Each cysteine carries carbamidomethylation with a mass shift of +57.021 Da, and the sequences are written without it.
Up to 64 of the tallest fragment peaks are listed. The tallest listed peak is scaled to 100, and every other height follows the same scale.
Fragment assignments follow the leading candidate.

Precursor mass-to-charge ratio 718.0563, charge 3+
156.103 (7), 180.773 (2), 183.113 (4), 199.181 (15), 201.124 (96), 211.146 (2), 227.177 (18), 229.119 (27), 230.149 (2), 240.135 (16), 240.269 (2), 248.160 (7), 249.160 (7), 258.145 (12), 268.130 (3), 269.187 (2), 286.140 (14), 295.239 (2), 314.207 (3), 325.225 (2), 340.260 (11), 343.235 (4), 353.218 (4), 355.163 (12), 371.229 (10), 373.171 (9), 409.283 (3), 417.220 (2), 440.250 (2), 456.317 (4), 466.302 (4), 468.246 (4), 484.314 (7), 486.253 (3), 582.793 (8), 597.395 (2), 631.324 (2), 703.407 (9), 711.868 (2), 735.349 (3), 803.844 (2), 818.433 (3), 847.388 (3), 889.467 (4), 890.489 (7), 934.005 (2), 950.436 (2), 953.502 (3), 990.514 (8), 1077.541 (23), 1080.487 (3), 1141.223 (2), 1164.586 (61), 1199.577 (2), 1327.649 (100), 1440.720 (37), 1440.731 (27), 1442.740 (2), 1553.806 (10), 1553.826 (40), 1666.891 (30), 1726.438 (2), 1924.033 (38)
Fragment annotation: 248.160 y2, 703.407 y6, 818.433 y7, 889.467 y8, 990.514 y9, 1077.541 y10, 1164.586 y11, 582.793 y11(2+), 1327.649 y12, 1440.731 y13, 1553.826 y14, 1666.891 y15, 890.489 y16(2+), 934.005 y17(2+), 1924.033 y18, 229.119 b2, 286.140 b3, 373.171 b4, 486.253 b5, 230.149 y2-H2O, 343.235 y3-H2O, 711.868 y13-H2O(2+), 953.502 y18-H2O(2+), 268.130 b3-H2O, 355.163 b4-H2O, 468.246 b5-H2O, 201.124 a2, 258.145 a3, 199.181 LL-CO internal, 227.177 LL internal, 314.207 SLL internal, 340.260 LLL internal, 371.229 LGSL internal
Candidate peptides: {"DLGSLLLLYSSTADREGLTK": 0.99}
Chemical formula: C94H158N24O33 | Theoretical neutral mass: 2151.1423 Da | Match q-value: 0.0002 | Source protein: Coatomer subunit beta' (BJF96_g3590, A0A2J8CRP9) | Residues: 695-714 | Measured neutral mass: 2151.147 Da | Order not shown by the fragments: D1-L2, R15-L18, T19-K20

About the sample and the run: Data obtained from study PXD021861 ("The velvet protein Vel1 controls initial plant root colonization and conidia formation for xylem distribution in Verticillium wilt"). The origin of the sample is Verticillium dahliae JR2. Mycelium grown 72 h in potato dextrose medium; lysate GFP-Trap pull-down, glycine elution, chloroform-methanol precipitation, RapiGest, trypsin digestion, StageTip cleanup; nanoLC on PepMap C18 50 cm column, Q Exactive HF, HCD, label-free quantification. Recorded for this sample: strain: JR2; material: mycelium; medium: potato dextrose medium; time: 72 h growth; extract: GFP-Trap affinity pull-down. Proteolytic enzyme: trypsin. The data come from Q Exactive HF. Fragments with a clear isotope pattern were recalculated as singly charged ions.